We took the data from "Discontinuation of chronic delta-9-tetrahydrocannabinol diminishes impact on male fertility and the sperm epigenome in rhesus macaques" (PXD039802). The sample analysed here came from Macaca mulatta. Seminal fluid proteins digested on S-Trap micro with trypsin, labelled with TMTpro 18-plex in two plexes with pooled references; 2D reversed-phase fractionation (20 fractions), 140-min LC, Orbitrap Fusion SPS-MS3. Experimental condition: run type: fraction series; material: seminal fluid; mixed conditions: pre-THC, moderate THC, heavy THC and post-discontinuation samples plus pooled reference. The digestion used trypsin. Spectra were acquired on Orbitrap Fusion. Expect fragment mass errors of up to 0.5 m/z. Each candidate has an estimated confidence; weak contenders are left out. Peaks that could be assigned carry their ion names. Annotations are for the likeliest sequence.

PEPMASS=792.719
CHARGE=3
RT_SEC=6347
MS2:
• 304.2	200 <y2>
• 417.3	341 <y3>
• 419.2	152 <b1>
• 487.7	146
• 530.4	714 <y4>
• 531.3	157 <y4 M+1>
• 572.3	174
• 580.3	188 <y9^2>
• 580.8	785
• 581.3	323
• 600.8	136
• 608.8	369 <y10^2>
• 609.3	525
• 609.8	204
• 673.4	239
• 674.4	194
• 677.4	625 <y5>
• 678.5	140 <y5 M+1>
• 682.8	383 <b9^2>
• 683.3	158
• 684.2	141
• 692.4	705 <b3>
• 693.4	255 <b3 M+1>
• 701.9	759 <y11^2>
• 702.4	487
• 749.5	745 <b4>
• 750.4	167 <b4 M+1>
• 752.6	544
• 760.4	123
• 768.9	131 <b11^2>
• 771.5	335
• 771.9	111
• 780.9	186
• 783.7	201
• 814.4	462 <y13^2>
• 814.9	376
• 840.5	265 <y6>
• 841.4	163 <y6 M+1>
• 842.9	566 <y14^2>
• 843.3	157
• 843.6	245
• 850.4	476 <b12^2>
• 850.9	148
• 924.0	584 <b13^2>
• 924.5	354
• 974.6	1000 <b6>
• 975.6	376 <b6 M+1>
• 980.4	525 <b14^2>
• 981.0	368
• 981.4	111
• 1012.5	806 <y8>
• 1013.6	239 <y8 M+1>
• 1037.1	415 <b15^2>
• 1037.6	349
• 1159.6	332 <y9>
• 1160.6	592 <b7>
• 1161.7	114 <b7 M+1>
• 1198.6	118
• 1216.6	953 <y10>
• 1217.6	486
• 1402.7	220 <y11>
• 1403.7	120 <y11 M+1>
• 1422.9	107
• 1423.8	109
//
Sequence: [+304.2071]-NSWGPQWGM[+15.9949]N[+0.9840]GYFLIER
Confidence: very likely, 90%
Calculated mass: 2375.1329 Da
Backbone bonds with an ion: 12 of 16
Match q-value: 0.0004